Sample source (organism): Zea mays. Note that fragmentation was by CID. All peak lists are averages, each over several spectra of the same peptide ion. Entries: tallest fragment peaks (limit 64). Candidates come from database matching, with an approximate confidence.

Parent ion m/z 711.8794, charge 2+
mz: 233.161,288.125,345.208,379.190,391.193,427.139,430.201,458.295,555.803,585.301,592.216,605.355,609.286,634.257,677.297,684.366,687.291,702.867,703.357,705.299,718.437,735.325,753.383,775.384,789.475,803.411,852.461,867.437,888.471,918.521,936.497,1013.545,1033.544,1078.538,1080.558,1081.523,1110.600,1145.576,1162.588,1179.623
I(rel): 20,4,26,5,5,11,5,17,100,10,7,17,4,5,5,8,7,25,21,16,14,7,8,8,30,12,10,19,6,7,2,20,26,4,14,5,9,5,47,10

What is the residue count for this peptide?
The peptide has 12 residues.

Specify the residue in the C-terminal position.
That is lysine (K).

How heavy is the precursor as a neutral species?
Multiplying (m/z − 1.00728) by 2 gives a neutral mass of 1421.744 Da.

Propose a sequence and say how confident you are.
FIEDEALFLPTK (confidence 0.99)

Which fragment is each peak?
345.208 = y3; 458.295 = y4; 605.355 = y5; 718.437 = y6; 789.475 = y7; 918.521 = y8; 1033.544 = y9; 1162.588 = y10; 634.257 = b5; 705.299 = b6; 1078.538 = b9; 1145.576 = y10-NH3; 687.291 = b6-H2O; 233.161 = a2; 677.297 = a6; 702.867 = p-H2O^2+; 703.357 = p-NH3^2+

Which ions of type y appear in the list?
y3, y4, y5, y6, y7, y8, y9 and y10.